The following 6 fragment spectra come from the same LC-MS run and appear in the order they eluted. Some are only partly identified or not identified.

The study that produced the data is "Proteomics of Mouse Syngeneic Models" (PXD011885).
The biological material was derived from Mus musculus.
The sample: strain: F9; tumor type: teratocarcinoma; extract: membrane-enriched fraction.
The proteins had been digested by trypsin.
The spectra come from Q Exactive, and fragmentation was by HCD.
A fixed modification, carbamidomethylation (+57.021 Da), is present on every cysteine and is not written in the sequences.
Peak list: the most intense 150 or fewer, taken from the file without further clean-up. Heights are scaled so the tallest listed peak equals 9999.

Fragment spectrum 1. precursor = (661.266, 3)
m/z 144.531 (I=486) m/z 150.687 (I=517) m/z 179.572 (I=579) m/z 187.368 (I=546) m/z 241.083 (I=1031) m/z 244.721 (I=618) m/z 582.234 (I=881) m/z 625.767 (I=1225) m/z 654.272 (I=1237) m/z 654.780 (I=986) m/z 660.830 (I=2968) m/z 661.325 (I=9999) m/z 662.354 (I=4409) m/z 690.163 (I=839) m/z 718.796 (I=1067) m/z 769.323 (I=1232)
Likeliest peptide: EGEETEGSEEEDRENDK (90%)
Assignments: 582.23 [y9^2], 625.77 [y10^2], 654.27 [y11^2], 718.80 [y12^2], 769.32 [y13^2]

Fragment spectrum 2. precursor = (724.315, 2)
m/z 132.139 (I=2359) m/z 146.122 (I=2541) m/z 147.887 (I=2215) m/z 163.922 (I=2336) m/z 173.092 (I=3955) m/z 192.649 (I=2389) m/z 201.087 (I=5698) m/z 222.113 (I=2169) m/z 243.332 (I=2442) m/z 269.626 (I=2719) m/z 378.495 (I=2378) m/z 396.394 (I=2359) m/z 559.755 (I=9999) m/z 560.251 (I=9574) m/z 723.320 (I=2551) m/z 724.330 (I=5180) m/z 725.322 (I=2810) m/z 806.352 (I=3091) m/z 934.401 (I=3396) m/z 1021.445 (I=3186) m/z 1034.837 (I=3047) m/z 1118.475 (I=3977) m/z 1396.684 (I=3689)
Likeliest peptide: AEEPSGADDSPSGTK (90%)
Assignments: 806.35 [y8], 934.40 [y10], 1021.45 [y11], 1118.48 [y12], 559.76 [y12^2], 201.09 [b2], 173.09 [a2], 560.25 [y12^2 iso1]

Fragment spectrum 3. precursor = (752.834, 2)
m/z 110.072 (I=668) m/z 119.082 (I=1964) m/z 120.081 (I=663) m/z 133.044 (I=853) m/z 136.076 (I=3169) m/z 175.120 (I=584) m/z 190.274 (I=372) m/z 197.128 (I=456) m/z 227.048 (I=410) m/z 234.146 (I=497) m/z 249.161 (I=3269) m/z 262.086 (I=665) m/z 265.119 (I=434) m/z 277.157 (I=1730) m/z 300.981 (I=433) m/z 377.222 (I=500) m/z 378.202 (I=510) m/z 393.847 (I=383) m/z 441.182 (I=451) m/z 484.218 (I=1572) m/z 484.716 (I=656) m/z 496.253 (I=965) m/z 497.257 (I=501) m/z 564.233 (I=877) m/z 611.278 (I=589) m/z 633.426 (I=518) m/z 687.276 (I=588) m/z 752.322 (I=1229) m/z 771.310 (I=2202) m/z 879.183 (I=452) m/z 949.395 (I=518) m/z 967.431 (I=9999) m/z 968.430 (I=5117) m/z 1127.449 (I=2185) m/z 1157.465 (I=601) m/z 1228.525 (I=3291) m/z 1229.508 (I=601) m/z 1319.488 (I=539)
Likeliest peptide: IYTCPVCDSSFR (99%)
Assignments: 175.12 [y1], 496.25 [y4], 611.28 [y5], 771.31 [y6], 967.43 [y8], 484.22 [y8^2], 1127.45 [y9], 564.23 [y9^2], 1228.53 [y10], 277.16 [b2], 378.20 [b3], 687.28 [y11-18^2], 249.16 [a2], 197.13 [int(PV)], 262.09 [int(TC)], 265.12 [int(YT)], 120.08 [immonium F], 133.04 [immonium C(cam)], 136.08 [immonium Y], 484.72 [y8^2 iso1], 497.26 [y4 iso1], 968.43 [y8 iso1]

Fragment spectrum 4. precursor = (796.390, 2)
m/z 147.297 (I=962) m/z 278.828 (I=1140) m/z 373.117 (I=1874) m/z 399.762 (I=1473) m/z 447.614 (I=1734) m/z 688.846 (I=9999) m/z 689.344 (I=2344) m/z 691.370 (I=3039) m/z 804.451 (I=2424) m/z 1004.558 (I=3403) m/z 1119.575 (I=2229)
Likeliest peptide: GSAPCDSLLSLNTEK (90%)
Assignments: 691.37 [y6], 804.45 [y7], 1004.56 [y9], 1119.58 [y10], 688.85 [y12^2], 373.12 [int(PCD)], 689.34 [y12^2 iso1]

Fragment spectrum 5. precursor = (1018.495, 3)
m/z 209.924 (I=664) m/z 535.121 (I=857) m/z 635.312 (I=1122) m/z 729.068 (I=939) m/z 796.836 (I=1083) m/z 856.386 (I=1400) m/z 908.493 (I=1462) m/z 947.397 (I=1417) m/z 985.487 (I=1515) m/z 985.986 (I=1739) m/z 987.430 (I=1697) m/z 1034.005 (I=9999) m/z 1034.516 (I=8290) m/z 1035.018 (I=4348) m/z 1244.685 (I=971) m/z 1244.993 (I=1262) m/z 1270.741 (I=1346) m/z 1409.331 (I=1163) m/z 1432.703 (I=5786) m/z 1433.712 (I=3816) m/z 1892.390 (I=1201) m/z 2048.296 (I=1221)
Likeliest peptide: ESLDPSNLMPPPNQTPSPDQPFTLSTSR (60%)
Assignments: 908.49 [y8], 1432.70 [y13], 985.49 [y18^2], 1034.01 [y19^2], 856.39 [b8], 987.43 [b9], 635.31 [int(PPPNQT)], 985.99 [y18^2 iso1], 1034.52 [y19^2 iso1], 1035.02 [y19^2 iso2], 1433.71 [y13 iso1]

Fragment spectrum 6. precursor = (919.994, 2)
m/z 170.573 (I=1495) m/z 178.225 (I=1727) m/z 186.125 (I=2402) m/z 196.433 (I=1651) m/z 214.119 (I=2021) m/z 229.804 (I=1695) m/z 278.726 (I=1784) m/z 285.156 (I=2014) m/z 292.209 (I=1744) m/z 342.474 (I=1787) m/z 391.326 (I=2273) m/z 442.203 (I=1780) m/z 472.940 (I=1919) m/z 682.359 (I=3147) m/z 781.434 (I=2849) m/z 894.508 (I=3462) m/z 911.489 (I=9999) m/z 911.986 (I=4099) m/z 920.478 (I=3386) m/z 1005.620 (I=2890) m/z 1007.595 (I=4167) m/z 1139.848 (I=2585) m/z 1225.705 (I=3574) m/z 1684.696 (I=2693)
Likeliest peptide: QGVEEAFALLVHEIQR (90%)
Assignments: 682.36 [y5], 781.43 [y6], 894.51 [y7], 1007.60 [y8], 1225.71 [y10], 285.16 [b3], 911.49 [prec-17^2], 911.99 [prec-17^2 iso1]